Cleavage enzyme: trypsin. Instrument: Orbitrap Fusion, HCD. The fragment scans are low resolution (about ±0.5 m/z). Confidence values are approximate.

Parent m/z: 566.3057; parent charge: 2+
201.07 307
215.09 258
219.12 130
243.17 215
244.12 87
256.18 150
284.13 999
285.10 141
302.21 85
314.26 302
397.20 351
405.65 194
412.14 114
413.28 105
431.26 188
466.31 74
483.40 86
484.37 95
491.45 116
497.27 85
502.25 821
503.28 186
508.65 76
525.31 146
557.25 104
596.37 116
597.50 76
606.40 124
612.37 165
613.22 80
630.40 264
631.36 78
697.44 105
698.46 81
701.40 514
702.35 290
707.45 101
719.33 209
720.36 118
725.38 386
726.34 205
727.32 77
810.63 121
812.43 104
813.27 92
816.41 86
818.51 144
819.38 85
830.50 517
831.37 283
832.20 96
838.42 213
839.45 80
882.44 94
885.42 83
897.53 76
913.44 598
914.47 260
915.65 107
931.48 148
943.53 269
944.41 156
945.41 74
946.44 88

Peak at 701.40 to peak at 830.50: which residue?
Gap: 129.10 | Match: glutamate (E) | Residue mass: 129.04

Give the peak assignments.
y2 at 219.12, y6 at 701.40, y7 at 830.50, y8 at 943.53, b3 at 302.21, b4 at 431.26, b8 at 913.44, y7-H2O at 812.43, b3-H2O at 284.13, y4 or b5 at 502.25, b6-H2O or y5-H2O at 612.37, y5 or b6 at 630.40, prec-H2O(2+) at 557.25, y6 13C at 702.35, y7 13C at 831.37, b8 13C at 914.47, y8 13C at 944.41

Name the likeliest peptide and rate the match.
STLEAKPWIS
Confidence: confident, 99%
Alternatives: n/a

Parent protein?
Small ribosomal subunit protein cS23z (At1g68590, Q9SX22), residues 129 to 138 (not unique: other genes encoding it, 1).